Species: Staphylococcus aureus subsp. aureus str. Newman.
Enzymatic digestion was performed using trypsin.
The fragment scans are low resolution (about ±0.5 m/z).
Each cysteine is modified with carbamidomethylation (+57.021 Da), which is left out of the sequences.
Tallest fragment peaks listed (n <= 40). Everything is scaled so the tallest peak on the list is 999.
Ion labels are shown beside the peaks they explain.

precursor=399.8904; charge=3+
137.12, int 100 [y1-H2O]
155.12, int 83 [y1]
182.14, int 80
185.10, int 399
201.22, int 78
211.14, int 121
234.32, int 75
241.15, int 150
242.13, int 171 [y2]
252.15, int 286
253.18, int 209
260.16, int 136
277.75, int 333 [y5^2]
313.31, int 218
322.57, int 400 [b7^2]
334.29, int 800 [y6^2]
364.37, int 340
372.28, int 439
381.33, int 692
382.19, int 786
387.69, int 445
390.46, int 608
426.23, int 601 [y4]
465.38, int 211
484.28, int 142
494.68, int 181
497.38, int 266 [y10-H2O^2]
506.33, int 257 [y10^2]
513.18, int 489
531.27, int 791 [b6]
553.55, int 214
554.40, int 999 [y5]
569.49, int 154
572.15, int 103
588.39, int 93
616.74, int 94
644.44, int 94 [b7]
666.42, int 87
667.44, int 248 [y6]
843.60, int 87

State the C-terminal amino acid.
Lysine, i.e. K.

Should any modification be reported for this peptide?
Yes, record a heavy SILAC label on K12.

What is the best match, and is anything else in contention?
ADSGTVIQAISK[Label:13C(6)15N(2)]
Confidence: 0.99

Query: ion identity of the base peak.
That peak, m/z 554.40, is y5: the last 5 residues (QAISK), charge 1+.

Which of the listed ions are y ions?
y1, y2, y4, y5, y6 and y10.